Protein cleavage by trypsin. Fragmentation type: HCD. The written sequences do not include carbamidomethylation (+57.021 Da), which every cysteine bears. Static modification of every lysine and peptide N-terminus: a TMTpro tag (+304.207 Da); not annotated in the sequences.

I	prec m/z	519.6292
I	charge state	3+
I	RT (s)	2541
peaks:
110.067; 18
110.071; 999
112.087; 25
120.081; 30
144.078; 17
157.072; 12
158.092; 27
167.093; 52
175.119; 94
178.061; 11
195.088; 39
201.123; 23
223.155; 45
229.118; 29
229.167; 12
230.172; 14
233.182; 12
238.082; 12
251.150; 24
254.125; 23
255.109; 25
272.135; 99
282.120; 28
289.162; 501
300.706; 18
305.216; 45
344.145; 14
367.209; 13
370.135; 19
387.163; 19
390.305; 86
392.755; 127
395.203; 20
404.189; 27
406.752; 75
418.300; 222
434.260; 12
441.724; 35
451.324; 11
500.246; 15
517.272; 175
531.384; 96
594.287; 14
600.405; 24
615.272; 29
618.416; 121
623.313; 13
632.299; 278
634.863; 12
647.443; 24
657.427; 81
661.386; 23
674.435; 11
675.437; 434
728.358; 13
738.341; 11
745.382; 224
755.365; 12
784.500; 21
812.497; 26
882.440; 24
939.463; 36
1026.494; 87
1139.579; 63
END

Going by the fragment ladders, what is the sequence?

Neutral mass 1555.866 Da (precursor m/z 519.6292, 3+).

The y series is read from the C-terminus and starts from water plus a proton (19.018):
y1 175.119: +156.101 = R
y2 289.162: +114.043 = N
y3 404.189: +115.027 = D
y4 517.272: +113.083 = L/I
y5 632.299: +115.027 = D
y6 745.382: +113.083 = L/I
y7 882.440: +137.058 = H
y8 939.463: +57.023 = G
y9 1026.494: +87.031 = S
y10 1139.579: +113.085 = L/I
Mass difference, last y ion to MH+: 417.29 = L/I with the terminal +304.21

b ladder from the N-terminus, baseline proton = 1.007:
b1 418.300: +417.293 = L/I with the terminal +304.21
b2 531.384: +113.084 = L/I
b3 618.416: +87.032 = S
b4 675.437: +57.021 = G
b5 812.497: +137.060 = H

So the match is IISGHIDLDNR, and its mass works out to 1555.864 Da. Note that the steps do not separate L from I.

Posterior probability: 99%
Annotated peaks: Imm-H at 110.071, Imm-R-17 at 112.087, y1-17 at 158.092, GH-28 internal at 167.093, y1 at 175.119, GH internal at 195.088, IS internal at 201.123, HI-28 internal at 223.155, ID internal at 229.118, HI internal at 251.150, y2-17 at 272.135, SGH internal at 282.120, y2 at 289.162, intact tag at 305.216, DLD internal at 344.145, y3-17 at 387.163, a1 at 390.305, ISGH internal at 395.203, y3 at 404.189, b5^2 at 406.752, b1 at 418.300, y7^2 at 441.724, y4-17 at 500.246, y4 at 517.272, b2 at 531.384, b3-18 at 600.405, y5-17 at 615.272, b3 at 618.416, y5 at 632.299, b9^2 at 634.863, a4 at 647.443, b4-18 at 657.427, b4 at 675.437, y6-17 at 728.358, y6 at 745.382, a5 at 784.500, b5 at 812.497, y7 at 882.440, y8 at 939.463, y9 at 1026.494, y10 at 1139.579